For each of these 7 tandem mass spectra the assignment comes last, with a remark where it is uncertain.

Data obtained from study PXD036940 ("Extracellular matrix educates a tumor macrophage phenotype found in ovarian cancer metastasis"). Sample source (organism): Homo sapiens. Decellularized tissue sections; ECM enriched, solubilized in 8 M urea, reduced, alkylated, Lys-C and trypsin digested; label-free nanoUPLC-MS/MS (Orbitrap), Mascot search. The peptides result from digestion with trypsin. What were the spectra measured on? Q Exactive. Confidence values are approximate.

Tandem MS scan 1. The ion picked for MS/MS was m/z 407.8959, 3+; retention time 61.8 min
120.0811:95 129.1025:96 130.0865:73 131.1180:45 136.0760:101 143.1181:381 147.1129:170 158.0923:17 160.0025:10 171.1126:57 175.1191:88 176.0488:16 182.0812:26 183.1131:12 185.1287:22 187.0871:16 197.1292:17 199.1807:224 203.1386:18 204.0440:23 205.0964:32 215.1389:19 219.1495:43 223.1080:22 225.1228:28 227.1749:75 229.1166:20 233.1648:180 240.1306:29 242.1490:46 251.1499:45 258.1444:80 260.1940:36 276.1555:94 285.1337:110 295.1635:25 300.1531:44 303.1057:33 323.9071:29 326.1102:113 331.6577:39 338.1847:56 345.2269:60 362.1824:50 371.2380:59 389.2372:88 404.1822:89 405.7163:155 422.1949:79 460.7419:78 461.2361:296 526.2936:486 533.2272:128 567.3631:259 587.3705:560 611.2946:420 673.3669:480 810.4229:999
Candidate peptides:
1) GILQHFHIEK (confidence 99%)
Modifications: none
From protein: Chordin-like protein 1 (CHRDL1, Q9BU40)
Taxon: Homo sapiens
Fragment assignments: y1 (147.1129), y2 (276.1555), y3 (389.2372), y4 (526.2936), y5 (673.3669), y6 (810.4229), y6^2+ (405.7163), b2 (171.1126), y1-H2O (129.1025), y1-NH3 (130.0865), y2-H2O (258.1444), y7-H2O^2+ (460.7419), y7-NH3^2+ (461.2361), a2 (143.1181), internal IL-CO (199.1807), internal IL (227.1749), internal LQ (242.1490), internal HI (251.1499), internal HF (285.1337), internal HFH (422.1949), immonium F (120.0811)

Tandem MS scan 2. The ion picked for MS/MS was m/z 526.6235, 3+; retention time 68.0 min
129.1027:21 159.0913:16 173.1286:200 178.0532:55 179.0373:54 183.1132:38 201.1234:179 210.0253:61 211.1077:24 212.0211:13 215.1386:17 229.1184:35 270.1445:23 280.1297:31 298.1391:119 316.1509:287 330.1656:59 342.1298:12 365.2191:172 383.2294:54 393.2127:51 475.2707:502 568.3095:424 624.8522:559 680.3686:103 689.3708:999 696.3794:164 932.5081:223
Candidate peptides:
1) SLELWPRPQQAPR (confidence 90%)
Modifications: none
From protein: Hormone-sensitive lipase (LIPE, Q05469)
Taxon: Homo sapiens
Fragment assignments: y6 (696.3794), y8^2+ (475.2707), y9^2+ (568.3095), y10^2+ (624.8522), y11^2+ (689.3708), b2 (201.1234), b3 (330.1656), y8-NH3 (932.5081), y11-H2O^2+ (680.3686), b2-H2O (183.1132), a2 (173.1286), immonium W (159.0913)

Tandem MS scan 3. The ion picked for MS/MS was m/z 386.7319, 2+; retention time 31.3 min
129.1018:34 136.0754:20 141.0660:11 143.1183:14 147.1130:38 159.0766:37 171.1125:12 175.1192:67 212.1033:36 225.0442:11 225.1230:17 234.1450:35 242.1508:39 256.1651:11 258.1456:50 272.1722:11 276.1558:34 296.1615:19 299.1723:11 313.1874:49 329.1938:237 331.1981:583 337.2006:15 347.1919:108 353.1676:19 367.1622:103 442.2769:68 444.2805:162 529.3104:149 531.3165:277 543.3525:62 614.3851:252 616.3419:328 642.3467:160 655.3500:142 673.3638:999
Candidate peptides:
1) ASAVIPSK (confidence 99%)
Modifications: none
From protein: Inter-alpha-trypsin inhibitor heavy chain H5 (ITIH5, Q86UX2)
Taxon: Homo sapiens
Fragment assignments: y1 (147.1130), y2 (234.1450), y3 (331.1981), y4 (444.2805), y5 (543.3525), y6 (614.3851), b2 (159.0766), y1-H2O (129.1018), y3-H2O (313.1874), b2-H2O (141.0660), b3-H2O (212.1033), internal SAV (258.1456)
Another precursor seems to contribute: VGSSLPGR (2+, m/z 386.72): y1 (175.1192), y3 (329.1938), y4 (442.2769), y5 (529.3104), y6 (616.3419), y7 (673.3638)

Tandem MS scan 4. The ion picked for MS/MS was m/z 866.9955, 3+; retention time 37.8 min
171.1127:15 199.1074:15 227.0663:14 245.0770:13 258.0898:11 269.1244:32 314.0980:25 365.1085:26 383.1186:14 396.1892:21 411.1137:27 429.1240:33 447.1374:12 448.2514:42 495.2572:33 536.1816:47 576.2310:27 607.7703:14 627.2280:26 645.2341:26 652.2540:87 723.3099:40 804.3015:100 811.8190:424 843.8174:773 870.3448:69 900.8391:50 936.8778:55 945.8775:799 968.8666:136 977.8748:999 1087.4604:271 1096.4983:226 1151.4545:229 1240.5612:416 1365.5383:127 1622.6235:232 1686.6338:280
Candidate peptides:
1) EDSDPTPGNPC[Carbamidomethyl]YDGSHM[Oxidation]C[Carbamidomethyl]DTTAR (confidence 90%)
Modifications: carbamidomethylation on C11, oxidation on M17 and carbamidomethylation on C18
From protein: Nidogen-2 (NID2, Q14112)
Taxon: Homo sapiens
Fragment assignments: y4 (448.2514), y6 (723.3099), y7 (870.3448), y10 (1151.4545), y10^2+ (576.2310), y14 (1686.6338), y14^2+ (843.8174), y15^2+ (900.8391), y17^2+ (977.8748), b2 (245.0770), b4 (447.1374), b6 (645.2341), y10-CH4SO (1087.4604), y14-CH4SO (1622.6235), y14-CH4SO^2+ (811.8190), y17-CH4SO^2+ (945.8775), y17-H2O^2+ (968.8666), b2-H2O (227.0663), b3-H2O (314.0980), b4-H2O (429.1240), b6-H2O (627.2280), internal PT-CO (171.1127), internal PT (199.1074), internal PC[Carbamidomethyl] (258.0898), internal PGN (269.1244), internal PC[Carbamidomethyl]YD (536.1816)

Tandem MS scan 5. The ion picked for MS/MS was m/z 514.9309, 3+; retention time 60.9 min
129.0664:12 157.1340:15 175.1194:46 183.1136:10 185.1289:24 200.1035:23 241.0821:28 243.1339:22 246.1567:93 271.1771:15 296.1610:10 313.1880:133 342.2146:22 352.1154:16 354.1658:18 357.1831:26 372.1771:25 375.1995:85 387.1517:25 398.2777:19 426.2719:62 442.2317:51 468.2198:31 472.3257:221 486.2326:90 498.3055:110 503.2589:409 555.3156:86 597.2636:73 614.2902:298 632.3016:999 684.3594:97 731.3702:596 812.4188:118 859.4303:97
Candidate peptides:
1) IAQLEEQVEQEAR (confidence 99%)
Modifications: none
From protein: Myosin-11 (MYH11, P35749)
Taxon: Homo sapiens
Fragment assignments: y1 (175.1194), y2 (246.1567), y3 (375.1995), y4 (503.2589), y5 (632.3016), y6 (731.3702), y7 (859.4303), b2 (185.1289), b3 (313.1880), b4 (426.2719), b5 (555.3156), b6 (684.3594), b7 (812.4188), y4-NH3 (486.2326), y5-H2O (614.2902), b3-NH3 (296.1610), a2 (157.1340), a4 (398.2777), internal AQ (200.1035), internal LE (243.1339), internal LEE-H2O (354.1658), internal LEE (372.1771), internal EEQ (387.1517), internal AQLE (442.2317)

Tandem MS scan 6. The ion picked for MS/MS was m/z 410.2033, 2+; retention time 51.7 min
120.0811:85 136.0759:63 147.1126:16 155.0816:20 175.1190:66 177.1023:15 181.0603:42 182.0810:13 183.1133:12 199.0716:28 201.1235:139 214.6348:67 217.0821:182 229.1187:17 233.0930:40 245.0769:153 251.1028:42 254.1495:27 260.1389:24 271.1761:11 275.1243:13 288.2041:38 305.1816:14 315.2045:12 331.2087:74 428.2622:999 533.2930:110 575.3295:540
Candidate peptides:
1) DEFPGVR (confidence 60%)
2) other (confidence 40%)
Fragment assignments: y1 (175.1190), y3 (331.2087), y4 (428.2622), y4^2+ (214.6348), y5 (575.3295), b2 (245.0769), a2 (217.0821), internal PG (155.0816), internal PGV (254.1495), immonium F (120.0811)

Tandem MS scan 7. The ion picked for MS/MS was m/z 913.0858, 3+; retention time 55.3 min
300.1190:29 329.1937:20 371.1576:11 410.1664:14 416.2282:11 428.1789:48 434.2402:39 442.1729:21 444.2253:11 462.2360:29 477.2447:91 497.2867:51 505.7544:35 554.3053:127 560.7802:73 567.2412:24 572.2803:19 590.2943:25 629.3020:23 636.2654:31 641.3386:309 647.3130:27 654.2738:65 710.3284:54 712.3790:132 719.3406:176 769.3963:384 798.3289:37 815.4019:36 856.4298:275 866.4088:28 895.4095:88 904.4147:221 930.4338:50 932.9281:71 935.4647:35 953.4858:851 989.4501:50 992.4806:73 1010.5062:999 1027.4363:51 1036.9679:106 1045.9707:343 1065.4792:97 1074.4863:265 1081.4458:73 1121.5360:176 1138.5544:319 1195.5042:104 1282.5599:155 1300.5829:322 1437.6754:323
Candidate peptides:
1) GFSGLQGPPGPPGS[Phospho]PGEQGPSGASGPAGPR (confidence 90%)
Modifications: phosphorylation on S14
From protein: Collagen alpha-1(I) chain (COL1A1, P02452)
Taxon: Homo sapiens
Fragment assignments: y3 (329.1937), y5 (497.2867), y6 (554.3053), y7 (641.3386), y8 (712.3790), y9 (769.3963), y10 (856.4298), y11 (953.4858), y11^2+ (477.2447), y12 (1010.5062), y12^2+ (505.7544), y13 (1138.5544), y23^2+ (1045.9707), y24^2+ (1074.4863), b5 (462.2360), b6 (590.2943), b7 (647.3130), y11-H2O (935.4647), y13-NH3 (1121.5360), y13-H2O^2+ (560.7802), y23-H2O^2+ (1036.9679), y24-H2O^2+ (1065.4792), b5-H2O (444.2253), b6-H2O (572.2803), b7-H2O (629.3020), a5 (434.2402)